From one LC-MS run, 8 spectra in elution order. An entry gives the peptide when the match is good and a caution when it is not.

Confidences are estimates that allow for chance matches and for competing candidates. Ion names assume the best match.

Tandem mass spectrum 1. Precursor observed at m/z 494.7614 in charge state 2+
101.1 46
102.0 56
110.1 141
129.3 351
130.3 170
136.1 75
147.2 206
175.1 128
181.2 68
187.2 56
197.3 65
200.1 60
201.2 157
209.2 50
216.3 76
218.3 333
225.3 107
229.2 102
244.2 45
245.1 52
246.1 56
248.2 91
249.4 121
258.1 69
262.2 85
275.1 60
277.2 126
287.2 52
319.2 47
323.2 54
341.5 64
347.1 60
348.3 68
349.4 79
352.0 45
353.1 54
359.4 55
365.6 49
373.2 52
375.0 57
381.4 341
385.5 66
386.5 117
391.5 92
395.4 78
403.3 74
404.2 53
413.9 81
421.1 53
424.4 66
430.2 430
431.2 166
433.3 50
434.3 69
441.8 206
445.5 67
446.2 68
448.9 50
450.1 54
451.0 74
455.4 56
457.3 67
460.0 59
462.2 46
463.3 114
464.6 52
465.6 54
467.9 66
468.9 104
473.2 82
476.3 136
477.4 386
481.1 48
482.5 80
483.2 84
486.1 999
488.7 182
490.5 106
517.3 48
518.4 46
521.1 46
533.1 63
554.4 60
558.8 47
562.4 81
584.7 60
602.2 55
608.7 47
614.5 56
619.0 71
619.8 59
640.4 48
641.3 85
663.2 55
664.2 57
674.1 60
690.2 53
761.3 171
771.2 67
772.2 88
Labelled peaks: 147.2 -> y1, 218.3 -> y2, 430.2 -> y9(2+), 187.2 -> b2, 473.2 -> b5, 641.3 -> b7, 129.3 -> y1-18, 201.2 -> y2-17, 455.4 -> b5-18
Top hit: EGAKSPAEAK via the M+1 peak
Certainty: 98%
Formula: C41H70N12O16; Cleavages seen: 6 of 9

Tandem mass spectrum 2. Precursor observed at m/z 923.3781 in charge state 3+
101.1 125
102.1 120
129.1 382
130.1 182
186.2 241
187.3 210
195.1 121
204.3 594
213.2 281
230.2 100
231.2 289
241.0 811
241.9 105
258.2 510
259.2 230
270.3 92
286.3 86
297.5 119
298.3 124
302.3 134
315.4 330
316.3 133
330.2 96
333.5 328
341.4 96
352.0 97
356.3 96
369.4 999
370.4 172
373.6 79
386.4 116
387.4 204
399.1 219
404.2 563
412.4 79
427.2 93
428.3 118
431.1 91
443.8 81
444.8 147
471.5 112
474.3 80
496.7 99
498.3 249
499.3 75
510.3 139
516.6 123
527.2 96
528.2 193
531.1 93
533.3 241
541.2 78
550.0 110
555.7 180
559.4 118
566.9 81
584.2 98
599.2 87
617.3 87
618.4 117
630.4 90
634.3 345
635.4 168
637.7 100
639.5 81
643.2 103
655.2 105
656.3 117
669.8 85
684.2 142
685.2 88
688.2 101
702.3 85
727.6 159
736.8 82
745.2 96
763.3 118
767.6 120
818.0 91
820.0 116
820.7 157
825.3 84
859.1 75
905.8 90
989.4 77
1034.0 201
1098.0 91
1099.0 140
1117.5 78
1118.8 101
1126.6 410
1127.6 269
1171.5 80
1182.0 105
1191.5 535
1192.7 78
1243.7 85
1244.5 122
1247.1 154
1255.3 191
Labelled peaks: 204.3 -> y2, 333.5 -> y3, 404.2 -> y4, 533.3 -> y5, 634.3 -> y6, 763.3 -> y7, 1098.0 -> y20(2+), 1126.6 -> y21(2+), 1255.3 -> y23(2+), 702.3 -> b6, 129.1 -> y1-18, 186.2 -> y2-18, 1117.5 -> y21-18(2+), 241.0 -> b2-18, 369.4 -> b3-18, 498.3 -> b4-18, 1171.5 -> b11-18, 231.2 -> a2, 370.4 -> b3-18 M+1, 635.4 -> y6 M+1
Top hit: EEQEGETEAEGKEDEQEGETEAEGK via the M+1 peak
Certainty: 70%
Could also be: EEQEGETEAEGKEDEQ(+0.98)EGETEAEGK, probability 15%

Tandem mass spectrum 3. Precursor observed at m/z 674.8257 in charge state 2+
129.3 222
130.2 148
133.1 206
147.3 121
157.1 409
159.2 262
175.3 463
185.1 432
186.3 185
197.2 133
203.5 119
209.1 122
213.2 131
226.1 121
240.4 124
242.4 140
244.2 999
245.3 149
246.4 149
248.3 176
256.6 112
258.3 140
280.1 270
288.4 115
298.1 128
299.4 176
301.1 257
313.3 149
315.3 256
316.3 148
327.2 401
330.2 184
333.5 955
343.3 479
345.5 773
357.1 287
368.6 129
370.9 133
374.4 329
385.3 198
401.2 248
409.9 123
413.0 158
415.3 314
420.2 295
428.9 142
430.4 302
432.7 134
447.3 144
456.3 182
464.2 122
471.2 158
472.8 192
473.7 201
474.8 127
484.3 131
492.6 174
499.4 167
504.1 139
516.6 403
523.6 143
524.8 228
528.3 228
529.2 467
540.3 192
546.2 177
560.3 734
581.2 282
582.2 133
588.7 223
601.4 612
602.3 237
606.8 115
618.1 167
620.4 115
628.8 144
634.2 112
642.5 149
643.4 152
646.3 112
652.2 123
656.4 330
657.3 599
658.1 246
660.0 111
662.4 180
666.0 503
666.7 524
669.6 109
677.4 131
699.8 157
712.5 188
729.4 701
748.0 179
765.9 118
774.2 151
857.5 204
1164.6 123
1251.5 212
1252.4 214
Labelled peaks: 175.3 -> y1, 288.4 -> y2, 345.5 -> y3, 601.4 -> y5, 729.4 -> y6, 857.5 -> y7, 1164.6 -> y9, 1251.5 -> y10, 185.1 -> b2, 620.4 -> b5, 157.1 -> a2, 327.2 -> b3-18 or y3-18, 666.0 -> precursor-18(2+), 666.7 -> precursor-17(2+)
Top hit: PSC(+57.02)FQQQQGLR
Certainty: 99%
Formula: C56H89N19O18S; Cleavages seen: 8 of 10

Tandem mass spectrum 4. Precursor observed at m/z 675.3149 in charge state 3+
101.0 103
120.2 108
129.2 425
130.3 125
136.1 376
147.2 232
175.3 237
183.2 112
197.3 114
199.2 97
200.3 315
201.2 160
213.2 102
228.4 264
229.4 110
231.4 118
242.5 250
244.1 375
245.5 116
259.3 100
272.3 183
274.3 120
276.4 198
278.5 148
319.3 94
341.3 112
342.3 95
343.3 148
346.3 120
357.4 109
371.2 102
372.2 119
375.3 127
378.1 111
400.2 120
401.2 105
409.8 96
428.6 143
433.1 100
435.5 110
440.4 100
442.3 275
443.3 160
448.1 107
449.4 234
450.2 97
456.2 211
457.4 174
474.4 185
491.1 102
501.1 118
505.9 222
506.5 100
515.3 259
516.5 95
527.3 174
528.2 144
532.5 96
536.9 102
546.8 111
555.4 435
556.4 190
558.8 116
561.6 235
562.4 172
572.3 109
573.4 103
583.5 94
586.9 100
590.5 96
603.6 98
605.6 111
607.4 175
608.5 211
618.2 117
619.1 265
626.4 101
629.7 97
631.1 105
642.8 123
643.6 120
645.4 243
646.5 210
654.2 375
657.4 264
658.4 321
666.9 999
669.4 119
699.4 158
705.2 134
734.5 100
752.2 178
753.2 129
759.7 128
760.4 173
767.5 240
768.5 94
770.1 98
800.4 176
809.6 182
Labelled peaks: 147.2 -> y1, 375.3 -> y3, 607.4 -> y5, 767.5 -> y6, 244.1 -> b2, 343.3 -> b3, 442.3 -> b4, 555.4 -> b5, 457.4 -> b8(2+), 759.7 -> b13(2+), 129.2 -> y1-18, 556.4 -> b5 M+1, 768.5 -> y6 M+1
Top hit: KDVVIQDDDVEC(+57.02)TMVEK via the M+1 peak
Certainty: 50%
Could also be: KDVVIQ(+0.98)DDDVEC(+57.02)TMVEK, probability 35%; something unlisted, probability 15%

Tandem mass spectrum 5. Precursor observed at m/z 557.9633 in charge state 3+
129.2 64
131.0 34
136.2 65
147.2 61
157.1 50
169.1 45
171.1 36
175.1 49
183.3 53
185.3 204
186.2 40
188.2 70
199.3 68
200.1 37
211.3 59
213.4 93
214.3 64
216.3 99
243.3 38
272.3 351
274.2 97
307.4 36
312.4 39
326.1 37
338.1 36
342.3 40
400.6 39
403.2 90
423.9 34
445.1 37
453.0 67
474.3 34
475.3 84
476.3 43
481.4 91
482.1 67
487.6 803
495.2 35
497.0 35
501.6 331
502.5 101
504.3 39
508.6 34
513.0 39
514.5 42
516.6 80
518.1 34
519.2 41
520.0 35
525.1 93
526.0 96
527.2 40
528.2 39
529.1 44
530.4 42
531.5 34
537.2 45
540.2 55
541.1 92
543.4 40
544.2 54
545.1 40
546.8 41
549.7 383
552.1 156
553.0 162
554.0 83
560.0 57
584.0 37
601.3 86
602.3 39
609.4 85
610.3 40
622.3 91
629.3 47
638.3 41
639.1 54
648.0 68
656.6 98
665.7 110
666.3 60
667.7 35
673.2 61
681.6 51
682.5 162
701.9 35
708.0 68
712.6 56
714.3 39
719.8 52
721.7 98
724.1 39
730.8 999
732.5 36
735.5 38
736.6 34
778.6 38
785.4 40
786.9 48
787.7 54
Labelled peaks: 175.1 -> y1, 272.3 -> y2, 516.6 -> y8(2+), 541.1 -> b9(2+), 622.3 -> b10(2+) or b5-17
Top hit: MTIRHQGQQYRPR via the M+1 peak
Certainty: 35%
Could also be: something unlisted, probability 65%

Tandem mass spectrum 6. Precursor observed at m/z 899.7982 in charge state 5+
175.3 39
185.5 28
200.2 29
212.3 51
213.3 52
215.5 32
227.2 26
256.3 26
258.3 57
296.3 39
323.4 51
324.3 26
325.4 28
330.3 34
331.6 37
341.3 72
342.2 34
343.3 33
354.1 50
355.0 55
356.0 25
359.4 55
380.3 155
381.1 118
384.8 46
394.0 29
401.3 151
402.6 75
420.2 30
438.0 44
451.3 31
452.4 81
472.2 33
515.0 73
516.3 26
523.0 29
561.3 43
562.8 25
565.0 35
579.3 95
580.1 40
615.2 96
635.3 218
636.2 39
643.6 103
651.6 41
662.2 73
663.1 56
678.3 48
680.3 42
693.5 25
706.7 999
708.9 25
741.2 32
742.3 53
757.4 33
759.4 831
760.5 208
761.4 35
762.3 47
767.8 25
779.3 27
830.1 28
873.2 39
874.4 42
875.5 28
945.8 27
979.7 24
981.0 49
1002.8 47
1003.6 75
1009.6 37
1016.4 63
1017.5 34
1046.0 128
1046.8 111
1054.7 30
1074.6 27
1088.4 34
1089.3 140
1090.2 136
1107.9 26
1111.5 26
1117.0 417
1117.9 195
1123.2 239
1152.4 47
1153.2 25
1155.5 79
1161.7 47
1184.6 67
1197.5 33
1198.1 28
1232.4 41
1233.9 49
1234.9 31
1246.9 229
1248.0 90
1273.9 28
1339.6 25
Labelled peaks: 175.3 -> y1, 401.3 -> y3, 561.3 -> y4, 662.2 -> y5, 759.4 -> y6, 380.3 -> y6(2+), 874.4 -> y7, 1016.4 -> y9, 635.3 -> b5, 579.3 -> b10(2+), 615.2 -> b11(2+), 643.6 -> b12(2+), 1246.9 -> b22(2+), 1046.0 -> b27(3+), 1089.3 -> b28(3+), 200.2 -> a2, 636.2 -> b5 M+1, 760.5 -> y6 M+1, 875.5 -> y7 M+1, 1017.5 -> y9 M+1
Top hit: RADYEAPPQEAGVQC(+57.02)SC(+57.02)QHHAVWEEAQETLAADPTC(+57.02)PER via the M+1 peak
Certainty: 50%
Could also be: RADYEAPPQ(+0.98)EAGVQC(+57.02)SC(+57.02)QHHAVWEEAQETLAADPTC(+57.02)PER, probability 20%; RADYEAPPQEAGVQ(+0.98)C(+57.02)SC(+57.02)QHHAVWEEAQETLAADPTC(+57.02)PER, probability 10%; RADYEAPPQEAGVQC(+57.02)SC(+57.02)Q(+0.98)HHAVWEEAQETLAADPTC(+57.02)PER, probability 5%; something unlisted, probability 15%

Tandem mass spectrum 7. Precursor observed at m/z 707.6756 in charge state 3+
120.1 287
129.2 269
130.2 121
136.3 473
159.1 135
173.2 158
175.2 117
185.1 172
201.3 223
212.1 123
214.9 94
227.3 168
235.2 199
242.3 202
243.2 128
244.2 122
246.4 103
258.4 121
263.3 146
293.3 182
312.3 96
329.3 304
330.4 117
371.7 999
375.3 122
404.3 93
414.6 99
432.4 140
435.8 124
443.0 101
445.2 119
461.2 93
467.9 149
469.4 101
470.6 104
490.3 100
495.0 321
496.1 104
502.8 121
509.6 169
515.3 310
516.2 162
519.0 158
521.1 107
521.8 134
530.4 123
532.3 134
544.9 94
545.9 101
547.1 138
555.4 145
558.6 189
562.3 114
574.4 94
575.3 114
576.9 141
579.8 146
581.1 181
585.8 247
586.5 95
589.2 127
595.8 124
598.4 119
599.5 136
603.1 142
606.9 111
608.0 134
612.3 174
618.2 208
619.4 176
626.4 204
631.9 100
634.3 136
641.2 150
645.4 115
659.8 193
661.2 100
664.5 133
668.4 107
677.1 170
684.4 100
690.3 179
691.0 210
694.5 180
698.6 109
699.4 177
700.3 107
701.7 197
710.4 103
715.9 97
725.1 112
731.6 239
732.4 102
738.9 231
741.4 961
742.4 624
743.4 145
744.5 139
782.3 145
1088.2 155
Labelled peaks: 175.2 -> y1, 515.3 -> y4, 741.4 -> y6, 371.7 -> y6(2+), 242.3 -> b2, 618.2 -> b5, 495.0 -> b8(2+), 738.9 -> b12(2+), 329.3 -> y3 or b3, 136.3 -> imm. Y, 159.1 -> imm. W
Top hit: KLSEC(+57.02)LQEVYEPEWPGR via the M+1 peak
Certainty: 80%
Could also be: something unlisted, probability 20%

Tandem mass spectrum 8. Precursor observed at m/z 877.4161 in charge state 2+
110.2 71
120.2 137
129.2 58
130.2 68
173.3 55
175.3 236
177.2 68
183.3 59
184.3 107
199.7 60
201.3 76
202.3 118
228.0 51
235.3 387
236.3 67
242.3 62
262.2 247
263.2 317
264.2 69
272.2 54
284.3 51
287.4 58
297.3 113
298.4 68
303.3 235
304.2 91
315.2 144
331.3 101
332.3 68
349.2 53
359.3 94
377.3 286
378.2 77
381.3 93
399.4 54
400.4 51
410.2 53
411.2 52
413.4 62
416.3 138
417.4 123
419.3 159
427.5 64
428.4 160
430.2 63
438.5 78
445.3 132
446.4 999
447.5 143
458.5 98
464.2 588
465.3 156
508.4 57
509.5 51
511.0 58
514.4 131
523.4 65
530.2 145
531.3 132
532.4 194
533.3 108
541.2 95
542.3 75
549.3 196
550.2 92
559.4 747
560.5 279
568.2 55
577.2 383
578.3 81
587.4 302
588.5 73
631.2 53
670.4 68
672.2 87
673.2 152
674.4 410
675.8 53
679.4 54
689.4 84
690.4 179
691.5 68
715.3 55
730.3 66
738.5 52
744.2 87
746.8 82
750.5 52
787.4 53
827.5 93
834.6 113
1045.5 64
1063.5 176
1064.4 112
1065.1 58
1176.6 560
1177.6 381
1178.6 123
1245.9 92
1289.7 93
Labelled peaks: 175.3 -> y1, 303.3 -> y2, 416.3 -> y3, 587.4 -> y5, 674.4 -> y6, 834.6 -> y7, 1063.5 -> y9, 532.4 -> y9(2+), 1176.6 -> y10, 1289.7 -> y11, 263.2 -> b2, 377.3 -> b3, 464.2 -> b4, 577.2 -> b5, 690.4 -> b6, 399.4 -> y3-17, 1045.5 -> y9-18, 559.4 -> b5-18, 235.3 -> a2, 349.2 -> a3, 549.3 -> a5, 120.2 -> imm. F, 378.2 -> b3 M+1, 465.3 -> b4 M+1, 560.5 -> b5-18 M+1, 578.3 -> b5 M+1, 588.5 -> y5 M+1, 691.5 -> b6 M+1, 1064.4 -> y9 M+1, 1177.6 -> y10 M+1
Top hit: DFNSIIQTC(+57.02)SGNIQR via the M+1 peak
Certainty: 85%
Could also be: something unlisted, probability 15%
Formula: C72H117N23O26S; Cleavages seen: 11 of 14

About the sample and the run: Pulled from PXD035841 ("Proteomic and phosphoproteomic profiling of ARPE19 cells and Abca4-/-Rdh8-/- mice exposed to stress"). The study's record names Homo sapiens and Mus musculus. Sample details: genotype: Abca4-/-Rdh8-/- double knockout; material: retina. The peptides result from digestion with trypsin. Instrument used: Orbitrap Fusion Lumos. Fragmentation used: HCD. The fragment scans are low resolution (about ±0.5 m/z).